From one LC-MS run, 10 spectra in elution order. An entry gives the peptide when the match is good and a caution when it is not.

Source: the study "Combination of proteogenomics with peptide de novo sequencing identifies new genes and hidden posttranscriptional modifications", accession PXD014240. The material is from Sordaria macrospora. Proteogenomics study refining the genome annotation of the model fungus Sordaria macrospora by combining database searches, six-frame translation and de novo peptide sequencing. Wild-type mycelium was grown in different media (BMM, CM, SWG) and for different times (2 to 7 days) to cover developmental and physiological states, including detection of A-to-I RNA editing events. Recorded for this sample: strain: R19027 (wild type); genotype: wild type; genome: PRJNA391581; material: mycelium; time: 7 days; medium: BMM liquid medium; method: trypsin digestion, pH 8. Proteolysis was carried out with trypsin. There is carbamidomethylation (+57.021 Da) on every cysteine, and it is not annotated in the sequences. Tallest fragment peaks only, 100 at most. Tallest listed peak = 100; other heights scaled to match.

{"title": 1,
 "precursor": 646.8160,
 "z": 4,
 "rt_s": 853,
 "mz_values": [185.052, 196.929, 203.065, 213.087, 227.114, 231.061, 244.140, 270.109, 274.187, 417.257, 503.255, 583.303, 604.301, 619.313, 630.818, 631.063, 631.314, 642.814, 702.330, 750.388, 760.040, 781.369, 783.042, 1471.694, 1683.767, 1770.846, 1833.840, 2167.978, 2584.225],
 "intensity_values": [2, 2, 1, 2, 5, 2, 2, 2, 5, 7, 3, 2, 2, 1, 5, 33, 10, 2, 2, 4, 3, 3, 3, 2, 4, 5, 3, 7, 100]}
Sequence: SRPVSAM[Oxidation]RPDGTYREDFADGGKR [uncertain, 60%]
Matched peaks:
parent 2584.225
y(4) 417.257
b(19) 2167.978
b(16)-CH4SO 1770.846
b(2)-NH3 227.114
y(15) 1683.767
y(7) 750.388
b(2) 244.140
y(13) 1471.694

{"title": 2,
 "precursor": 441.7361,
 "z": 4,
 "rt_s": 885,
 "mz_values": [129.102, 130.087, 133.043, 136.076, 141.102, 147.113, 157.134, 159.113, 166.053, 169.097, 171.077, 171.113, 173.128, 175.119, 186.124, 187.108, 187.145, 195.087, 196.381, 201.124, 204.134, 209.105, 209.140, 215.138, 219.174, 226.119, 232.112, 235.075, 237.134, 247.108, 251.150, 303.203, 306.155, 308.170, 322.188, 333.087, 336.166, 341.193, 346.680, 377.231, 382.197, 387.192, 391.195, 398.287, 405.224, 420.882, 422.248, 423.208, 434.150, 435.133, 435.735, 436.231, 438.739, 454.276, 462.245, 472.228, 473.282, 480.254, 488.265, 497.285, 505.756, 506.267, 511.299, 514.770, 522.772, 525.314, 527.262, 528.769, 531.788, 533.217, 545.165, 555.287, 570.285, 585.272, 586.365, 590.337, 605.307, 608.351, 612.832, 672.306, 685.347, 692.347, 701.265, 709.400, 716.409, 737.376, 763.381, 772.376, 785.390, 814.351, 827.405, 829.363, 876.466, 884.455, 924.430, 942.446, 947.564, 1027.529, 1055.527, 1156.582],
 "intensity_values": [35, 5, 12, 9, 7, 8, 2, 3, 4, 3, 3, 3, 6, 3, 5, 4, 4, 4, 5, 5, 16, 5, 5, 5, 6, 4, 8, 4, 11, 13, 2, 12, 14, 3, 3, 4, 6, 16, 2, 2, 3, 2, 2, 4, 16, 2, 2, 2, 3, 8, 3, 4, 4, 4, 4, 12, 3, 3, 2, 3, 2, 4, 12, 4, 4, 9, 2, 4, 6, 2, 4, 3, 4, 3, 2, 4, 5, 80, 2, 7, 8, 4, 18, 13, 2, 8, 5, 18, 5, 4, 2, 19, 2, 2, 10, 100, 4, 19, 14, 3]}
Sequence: LKRPDCGDITPAHVGK [secure, 99%]
Species: Sordaria macrospora
Matched peaks:
b(8) 942.446
y(6) 608.351
y(1)-H2O 129.102
a(9) 1027.529
y(2) 204.134
PAHV internal 405.224
PAH internal 306.155
b(9) 1055.527
y(7) 709.400
y(3) 303.203
imm C(cam) 133.043
y(5) 511.299
HV internal 237.134
b(8)-H2O 924.430
y(1) 147.113
PA-CO internal 141.102
HV-CO internal 209.140
y(1)-NH3 130.087
IT internal 215.138
y(2)-H2O 186.124
AH internal 209.105
DCG internal 333.087
b(10)-NH3++ 570.285
y(2)-NH3 187.108
b(3) 398.287
PDCGD internal 545.165
PAHVG internal 462.245
IT-CO internal 187.145
b(10) 1156.582
AHV internal 308.170
PA internal 169.097
KRPD internal 497.285
y(4)-H2O 422.248

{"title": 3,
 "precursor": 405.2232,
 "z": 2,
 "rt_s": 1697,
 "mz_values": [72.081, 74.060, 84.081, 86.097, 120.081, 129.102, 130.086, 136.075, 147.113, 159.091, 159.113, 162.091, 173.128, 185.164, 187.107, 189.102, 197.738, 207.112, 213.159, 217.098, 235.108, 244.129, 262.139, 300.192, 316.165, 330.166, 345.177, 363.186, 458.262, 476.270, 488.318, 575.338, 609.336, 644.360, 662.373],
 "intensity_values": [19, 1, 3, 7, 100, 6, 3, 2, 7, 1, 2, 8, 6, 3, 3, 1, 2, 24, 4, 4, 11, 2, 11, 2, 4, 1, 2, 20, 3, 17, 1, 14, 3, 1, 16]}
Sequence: FSVLTDK [secure, 99%]
Species: Sordaria macrospora
Matched peaks:
imm F 120.081
a(2) 207.112
y(3) 363.186
imm V 72.081
y(4) 476.270
y(6) 662.373
y(5) 575.338
y(2) 262.139
b(2) 235.108
y(1) 147.113
imm L/I 86.097
y(1)-H2O 129.102
b(3)-H2O 316.165
VL internal 213.159
b(2)-H2O 217.098
SV internal 187.107
y(4)-H2O 458.262
y(1)-NH3 130.086
VL-CO internal 185.164
imm K-NH3 84.081
SVL internal 300.192
SV-CO internal 159.113
y(2)-H2O 244.129
y(3)-H2O 345.177
y(6)-H2O 644.360
LTD internal 330.166
imm T 74.060

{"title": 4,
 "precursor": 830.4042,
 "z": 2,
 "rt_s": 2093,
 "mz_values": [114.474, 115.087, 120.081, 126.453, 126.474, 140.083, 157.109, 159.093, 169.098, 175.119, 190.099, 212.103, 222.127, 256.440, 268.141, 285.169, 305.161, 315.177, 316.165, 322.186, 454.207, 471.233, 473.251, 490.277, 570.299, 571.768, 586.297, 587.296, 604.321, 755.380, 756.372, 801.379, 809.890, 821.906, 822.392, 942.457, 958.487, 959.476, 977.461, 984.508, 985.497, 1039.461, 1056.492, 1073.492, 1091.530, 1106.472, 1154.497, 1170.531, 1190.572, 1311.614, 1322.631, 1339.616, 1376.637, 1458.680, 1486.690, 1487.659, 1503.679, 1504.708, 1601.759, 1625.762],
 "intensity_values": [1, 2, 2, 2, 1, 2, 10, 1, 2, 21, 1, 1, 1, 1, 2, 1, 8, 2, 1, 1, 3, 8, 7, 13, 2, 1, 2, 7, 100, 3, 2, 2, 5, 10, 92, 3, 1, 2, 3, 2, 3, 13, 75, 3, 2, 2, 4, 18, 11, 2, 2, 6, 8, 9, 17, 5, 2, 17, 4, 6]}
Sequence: RQGEVNAWDNPAFR [secure, 99%]
Species: Sordaria macrospora
Matched peaks:
y(5) 604.321
b(9) 1056.492
y(1) 175.119
b(10) 1170.531
b(9)-NH3 1039.461
y(4) 490.277
y(1)-H2O 157.109
y(2)-NH3 305.161
b(4) 471.233
y(5)-NH3 587.296
y(4)-NH3 473.251
b(7) 755.380
b(4)-NH3 454.207
b(2)-NH3 268.141
b(5) 570.299
imm F 120.081
PA internal 169.098
PAF internal 316.165
imm W 159.093
NP internal 212.103
b(2) 285.169
y(2) 322.186

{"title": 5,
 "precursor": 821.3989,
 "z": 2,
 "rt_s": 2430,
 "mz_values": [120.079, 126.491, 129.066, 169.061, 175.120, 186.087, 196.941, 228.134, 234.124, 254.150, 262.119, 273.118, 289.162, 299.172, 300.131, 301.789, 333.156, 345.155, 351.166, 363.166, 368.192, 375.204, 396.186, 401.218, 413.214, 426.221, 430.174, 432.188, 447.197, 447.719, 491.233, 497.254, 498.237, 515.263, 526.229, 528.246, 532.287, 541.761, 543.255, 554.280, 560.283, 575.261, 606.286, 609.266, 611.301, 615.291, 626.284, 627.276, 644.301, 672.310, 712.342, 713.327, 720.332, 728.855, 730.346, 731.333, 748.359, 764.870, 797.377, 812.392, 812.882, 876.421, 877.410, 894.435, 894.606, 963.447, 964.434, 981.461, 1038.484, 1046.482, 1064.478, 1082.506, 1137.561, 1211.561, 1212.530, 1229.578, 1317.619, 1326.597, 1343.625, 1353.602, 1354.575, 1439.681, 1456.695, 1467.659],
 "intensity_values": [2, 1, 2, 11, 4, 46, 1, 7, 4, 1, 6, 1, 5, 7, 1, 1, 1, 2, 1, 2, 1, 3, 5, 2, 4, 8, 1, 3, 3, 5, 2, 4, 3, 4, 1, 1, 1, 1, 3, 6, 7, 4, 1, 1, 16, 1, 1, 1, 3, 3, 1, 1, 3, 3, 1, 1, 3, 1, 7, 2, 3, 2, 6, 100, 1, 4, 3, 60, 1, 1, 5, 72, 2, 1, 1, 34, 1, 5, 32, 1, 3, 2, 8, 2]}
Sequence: GQINFTSPWGGAHNR [secure, 99%]
Species: Sordaria macrospora
Matched peaks:
y(8) 894.435
y(10) 1082.506
y(9) 981.461
b(2) 186.087
y(11) 1229.578
y(12) 1343.625
y(6) 611.301
b(2)-NH3 169.061
y(3) 426.221
y(13) 1456.695
IN internal 228.134
b(3) 299.172
y(7) 797.377
b(5) 560.283
y(5) 554.280
NF internal 262.119
y(8)-NH3 877.410
y(2) 289.162
y(8)++ 447.719
b(4)-NH3 396.186
y(12)-NH3 1326.597
NF-CO internal 234.124
y(9)-H2O 963.447
y(1) 175.120
b(4) 413.214
y(4) 497.254
parent-NH3++ 812.882
INF internal 375.204
y(13)++ 728.855
b(6)-NH3 644.301
y(12)++ 672.310
y(9)-NH3 964.434
b(5)-NH3 543.255
y(13)-NH3++ 720.332
b(7) 748.359
GA internal 129.066
y(9)++ 491.233
parent-H2O++ 812.392
NFT-H2O internal 345.155
NFT internal 363.166
b(14) 1467.659
imm F 120.079
y(13)-NH3 1439.681
y(11)-NH3 1212.530
b(7)-H2O 730.346
a(5) 532.287
y(10)++ 541.761
y(11)-H2O++ 606.286
y(11)++ 615.291
b(7)-NH3 731.333
y(11)-H2O 1211.561

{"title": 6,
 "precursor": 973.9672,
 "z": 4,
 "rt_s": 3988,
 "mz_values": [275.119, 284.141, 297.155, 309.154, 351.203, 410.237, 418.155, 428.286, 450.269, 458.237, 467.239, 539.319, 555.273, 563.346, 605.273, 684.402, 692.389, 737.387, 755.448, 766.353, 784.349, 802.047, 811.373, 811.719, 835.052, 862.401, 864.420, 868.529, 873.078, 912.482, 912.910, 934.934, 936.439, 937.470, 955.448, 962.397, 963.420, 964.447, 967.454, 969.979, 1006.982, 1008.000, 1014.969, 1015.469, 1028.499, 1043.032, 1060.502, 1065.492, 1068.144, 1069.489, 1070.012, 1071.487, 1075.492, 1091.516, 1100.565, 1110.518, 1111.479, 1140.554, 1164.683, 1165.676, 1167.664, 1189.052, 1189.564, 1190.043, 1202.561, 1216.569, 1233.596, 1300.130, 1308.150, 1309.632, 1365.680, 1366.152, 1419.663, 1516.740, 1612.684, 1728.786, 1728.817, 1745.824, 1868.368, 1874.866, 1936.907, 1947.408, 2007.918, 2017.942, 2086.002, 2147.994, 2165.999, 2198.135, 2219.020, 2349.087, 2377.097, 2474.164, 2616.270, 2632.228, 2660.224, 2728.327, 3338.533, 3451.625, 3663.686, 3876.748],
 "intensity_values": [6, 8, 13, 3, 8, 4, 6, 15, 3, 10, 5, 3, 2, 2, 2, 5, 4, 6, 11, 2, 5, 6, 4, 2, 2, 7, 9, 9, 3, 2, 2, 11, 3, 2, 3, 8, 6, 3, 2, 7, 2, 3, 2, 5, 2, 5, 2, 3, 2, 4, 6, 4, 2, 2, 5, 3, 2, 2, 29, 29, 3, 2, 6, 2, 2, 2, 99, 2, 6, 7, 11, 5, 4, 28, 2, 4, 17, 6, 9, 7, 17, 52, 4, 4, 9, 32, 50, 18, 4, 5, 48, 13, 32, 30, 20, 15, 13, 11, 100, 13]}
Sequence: SAAPDIKESFEIGREDEPGHPNPWPAEEDELVGFK [probable, 90%]
Species: Sordaria macrospora
Matched peaks:
y(32) 3663.686
y(11) 1233.596
b(20) 2165.999
b(22) 2377.097
y(19) 2147.994
a(24) 2632.228
y(13) 1516.740
b(24) 2660.224
b(16)-NH3 1728.817
b(23) 2474.164
y(29) 3338.533
y(30) 3451.625
y(15)++ 864.420
y(3) 351.203
b(17) 1874.866
b(16) 1745.824
y(31)+++ 1189.564
a(22) 2349.087
y(6) 692.389
y(12) 1419.663
y(9) 1065.492
b(4)-H2O 309.154
y(4) 450.269
y(11)-NH3 1216.569
y(5) 563.346
b(6) 555.273
b(19)++ 1014.969
b(22)++ 1189.052
b(10)-H2O 1028.499

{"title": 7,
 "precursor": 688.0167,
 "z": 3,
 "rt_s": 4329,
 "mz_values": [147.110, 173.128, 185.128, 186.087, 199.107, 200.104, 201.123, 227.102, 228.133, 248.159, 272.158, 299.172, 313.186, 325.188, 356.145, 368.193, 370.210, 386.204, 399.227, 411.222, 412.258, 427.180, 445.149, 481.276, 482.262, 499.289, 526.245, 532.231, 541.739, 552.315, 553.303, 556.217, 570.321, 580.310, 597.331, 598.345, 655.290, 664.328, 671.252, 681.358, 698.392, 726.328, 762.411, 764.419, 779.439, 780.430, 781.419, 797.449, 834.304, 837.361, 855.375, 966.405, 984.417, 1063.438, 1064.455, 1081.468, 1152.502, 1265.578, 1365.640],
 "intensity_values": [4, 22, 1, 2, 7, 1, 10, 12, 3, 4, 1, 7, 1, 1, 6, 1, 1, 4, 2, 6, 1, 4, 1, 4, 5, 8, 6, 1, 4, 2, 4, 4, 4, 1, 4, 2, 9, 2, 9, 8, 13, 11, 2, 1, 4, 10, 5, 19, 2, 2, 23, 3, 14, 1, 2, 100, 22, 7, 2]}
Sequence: SLANIAQVIAPEEAEDYTK [secure, 99%]
Species: Sordaria macrospora
Matched peaks:
y(9) 1081.468
y(7) 855.375
y(10) 1152.502
a(2) 173.128
b(8) 797.449
y(8) 984.417
b(7) 698.392
PE internal 227.102
y(6) 726.328
b(8)-NH3 780.430
b(2) 201.123
PEEAED internal 671.252
y(5) 655.290
b(5) 499.289
b(7)-NH3 681.358
y(11) 1265.578
LAN internal 299.172
PE-CO internal 199.107
PEE internal 356.145
y(3) 411.222
y(4) 526.245
b(5)-NH3 482.262
y(2) 248.159
b(8)-H2O 779.439
y(1) 147.110
b(5)-H2O 481.276
b(6) 570.321
APEE internal 427.180
b(4) 386.204
b(6)-NH3 553.303
y(8)-H2O 966.405
NI internal 228.133
y(7)-H2O 837.361
AN internal 186.087
y(9)-NH3 1064.455
b(6)-H2O 552.315
y(9)-H2O 1063.438
y(9)-H2O++ 532.231
b(3) 272.158
AQ internal 200.104
ANIA internal 370.210
b(4)-H2O 368.193
LA internal 185.128
IAQ internal 313.186

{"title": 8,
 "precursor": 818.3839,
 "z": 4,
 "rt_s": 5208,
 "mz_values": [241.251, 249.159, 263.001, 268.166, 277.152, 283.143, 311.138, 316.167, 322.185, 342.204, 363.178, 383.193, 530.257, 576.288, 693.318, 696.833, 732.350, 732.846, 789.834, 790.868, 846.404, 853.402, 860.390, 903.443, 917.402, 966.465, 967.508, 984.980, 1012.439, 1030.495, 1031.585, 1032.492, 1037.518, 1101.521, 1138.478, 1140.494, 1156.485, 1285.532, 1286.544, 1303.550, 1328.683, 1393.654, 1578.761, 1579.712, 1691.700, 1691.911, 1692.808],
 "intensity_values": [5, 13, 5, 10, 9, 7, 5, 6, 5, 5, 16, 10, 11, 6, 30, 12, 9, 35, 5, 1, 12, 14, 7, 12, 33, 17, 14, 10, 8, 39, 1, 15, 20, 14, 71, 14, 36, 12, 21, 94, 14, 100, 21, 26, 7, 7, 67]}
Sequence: FPAVDYFGDGSFYLLDAPGHAIGHM[Oxidation]CGLAR [secure, 98%]
Species: Sordaria macrospora
Matched peaks:
b(12) 1303.550
b(11)-H2O 1138.478
b(15) 1692.808
y(9) 1030.495
b(11) 1156.485
y(8) 917.402
b(6) 693.318
b(14) 1579.712
APGH internal 363.178
y(8)-CH4SO 853.402
y(10) 1101.521
YL-CO internal 249.159
y(13)++ 696.833
y(16)++ 846.404
b(12)-H2O 1285.532
b(5) 530.257
PAV internal 268.166
PAVD internal 383.193
y(14)++ 732.350
YL internal 277.152
b(9) 1012.439
y(7) 860.390
YF-CO internal 283.143
b(3) 316.167
y(5) 576.288
YF internal 311.138
HAI internal 322.185

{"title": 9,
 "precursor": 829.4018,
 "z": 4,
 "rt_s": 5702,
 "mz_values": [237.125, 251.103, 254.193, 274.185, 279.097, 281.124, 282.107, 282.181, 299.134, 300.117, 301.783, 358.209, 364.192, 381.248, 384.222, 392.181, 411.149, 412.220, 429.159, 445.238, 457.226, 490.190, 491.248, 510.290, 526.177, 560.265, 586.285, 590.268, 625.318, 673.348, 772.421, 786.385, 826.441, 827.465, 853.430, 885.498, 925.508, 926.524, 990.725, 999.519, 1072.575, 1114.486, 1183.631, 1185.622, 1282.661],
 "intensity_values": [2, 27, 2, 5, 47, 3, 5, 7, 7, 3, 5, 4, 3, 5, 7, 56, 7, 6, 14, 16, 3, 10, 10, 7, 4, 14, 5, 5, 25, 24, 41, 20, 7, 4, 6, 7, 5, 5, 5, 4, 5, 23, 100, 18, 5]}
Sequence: DYIVPAIVEDPNYDPDSEVPSNIVIDSPNK [probable, 90%]
Species: Sordaria macrospora
Matched peaks:
y(11) 1183.631
b(3) 392.181
b(2) 279.097
b(7) 772.421
a(2) 251.103
PAIVED internal 625.318
y(6) 673.348
y(4) 445.238
PDSE internal 429.159
y(5) 560.265
b(4) 491.248
DPNY internal 490.190
PAIVE internal 510.290
PAI internal 282.181
y(8) 885.498
PSN internal 299.134
PSNI internal 412.220
PDS-H2O internal 282.107
IVPA internal 381.248
y(3) 358.209
IVED internal 457.226
PSN-H2O internal 281.124
PDS internal 300.117

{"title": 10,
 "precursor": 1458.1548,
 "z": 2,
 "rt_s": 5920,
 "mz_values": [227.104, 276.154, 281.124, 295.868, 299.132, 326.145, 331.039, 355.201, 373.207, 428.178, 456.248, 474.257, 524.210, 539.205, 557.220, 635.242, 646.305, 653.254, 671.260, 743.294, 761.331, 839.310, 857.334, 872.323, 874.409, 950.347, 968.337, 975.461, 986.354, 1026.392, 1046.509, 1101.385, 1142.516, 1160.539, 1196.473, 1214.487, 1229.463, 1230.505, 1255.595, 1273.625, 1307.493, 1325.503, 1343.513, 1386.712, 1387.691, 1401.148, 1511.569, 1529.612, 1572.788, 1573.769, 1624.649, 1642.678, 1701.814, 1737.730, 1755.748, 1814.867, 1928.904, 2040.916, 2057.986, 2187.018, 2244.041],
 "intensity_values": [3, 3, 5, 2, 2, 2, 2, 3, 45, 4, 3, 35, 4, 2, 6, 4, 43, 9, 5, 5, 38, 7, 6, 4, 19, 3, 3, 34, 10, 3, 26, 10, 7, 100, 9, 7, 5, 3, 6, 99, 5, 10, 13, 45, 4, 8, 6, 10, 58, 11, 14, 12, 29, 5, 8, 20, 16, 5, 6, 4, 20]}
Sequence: GGPGGSEEGEEDLEWIINATIDGDTPEK [secure, 99%]
Species: Sordaria macrospora
Matched peaks:
y(11) 1160.539
y(12) 1273.625
y(14) 1572.788
y(3) 373.207
y(13) 1386.712
y(6) 646.305
y(7) 761.331
y(4) 474.257
y(9) 975.461
y(15) 1701.814
y(10) 1046.509
y(8) 874.409
b(16)-H2O 1624.649
b(14) 1343.513
b(16) 1642.678
b(12) 1101.385
b(11) 986.354
b(14)-H2O 1325.503
b(15) 1529.612
b(13)-H2O 1196.473
b(8)-H2O 653.254
y(26)++ 1401.148
b(17) 1755.748
b(10)-H2O 839.310
y(11)-H2O 1142.516
b(13) 1214.487
b(15)-H2O 1511.569
PGGSEE internal 557.220
y(12)-H2O 1255.595
b(10) 857.334
b(8) 671.260
b(17)-H2O 1737.730
b(7)-H2O 524.210
PGGSE internal 428.178
y(3)-H2O 355.201
PE internal 227.104
y(4)-H2O 456.248
y(2) 276.154
b(5) 326.145
PGGS internal 299.132